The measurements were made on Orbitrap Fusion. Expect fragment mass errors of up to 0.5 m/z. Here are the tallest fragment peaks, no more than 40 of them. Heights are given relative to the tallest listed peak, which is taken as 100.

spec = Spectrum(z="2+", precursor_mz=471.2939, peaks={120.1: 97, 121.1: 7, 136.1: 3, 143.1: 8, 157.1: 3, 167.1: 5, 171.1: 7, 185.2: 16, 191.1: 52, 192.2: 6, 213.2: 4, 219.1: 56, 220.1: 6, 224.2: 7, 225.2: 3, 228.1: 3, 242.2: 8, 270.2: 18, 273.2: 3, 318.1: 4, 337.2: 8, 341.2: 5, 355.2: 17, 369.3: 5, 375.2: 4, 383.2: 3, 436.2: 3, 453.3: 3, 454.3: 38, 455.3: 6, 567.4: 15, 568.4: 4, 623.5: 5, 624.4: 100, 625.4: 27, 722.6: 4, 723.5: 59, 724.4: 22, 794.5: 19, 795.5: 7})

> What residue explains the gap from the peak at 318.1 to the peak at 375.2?
The residue mass of glycine (G) is 57.0, which matches the gap of 57.1.

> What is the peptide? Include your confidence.
  FAVGIVIGR[+10.0083]	almost certain, 99%

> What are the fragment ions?
m/z 167.1: y1-18
m/z 185.2: y1
m/z 191.1: a2
m/z 219.1: b2
m/z 224.2: y2-18
m/z 242.2: y2
m/z 318.1: b3
m/z 337.2: y3-18
m/z 355.2: y3
m/z 375.2: b4
m/z 454.3: y4
m/z 455.3: y4 M+1
m/z 567.4: y5
m/z 568.4: y5 M+1
m/z 624.4: y6
m/z 625.4: y6 M+1
m/z 723.5: y7
m/z 724.4: y7 M+1
m/z 794.5: y8
m/z 795.5: y8 M+1

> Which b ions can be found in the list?
b2, b3 and b4.